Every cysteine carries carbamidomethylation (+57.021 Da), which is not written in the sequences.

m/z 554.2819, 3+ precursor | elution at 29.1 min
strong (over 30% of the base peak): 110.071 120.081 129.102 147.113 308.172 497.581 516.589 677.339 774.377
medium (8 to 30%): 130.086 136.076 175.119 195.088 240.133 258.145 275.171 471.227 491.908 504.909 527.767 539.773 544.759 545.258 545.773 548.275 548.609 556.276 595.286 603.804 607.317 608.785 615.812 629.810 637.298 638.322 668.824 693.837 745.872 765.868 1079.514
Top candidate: LGHFQRWEGFQQK [confident, 99%]
Modifications: none
Molecular formula: C77H109N23O19
Theoretical neutral mass: 1659.8270 Da
Explained intensity: 80%
Bond coverage: 10 of 12
Observed mass: 1659.824 Da
Peak assignments:
110.071 → imm(H)
120.081 → imm(F)
129.102 → y1-H2O
130.086 → y1-NH3
147.113 → y1
195.088 → int GH
258.145 → y2-NH3
275.171 → y2
308.172 → b3
497.581 → y11+++
516.589 → y12+++
527.767 → b8++
539.773 → y8++
548.275 → p-H2O+++
548.609 → p-NH3+++
556.276 → b9++
595.286 → y9-NH3++
603.804 → y9++
607.317 → y5
629.810 → b10++
668.824 → y10-NH3++
677.339 → y10++
693.837 → b11++
745.872 → y11++
765.868 → y12-NH3++
774.377 → y12++

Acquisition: Sample details: run type: standard. The spectra were recorded with HCD fragmentation. Material: synthetic peptides.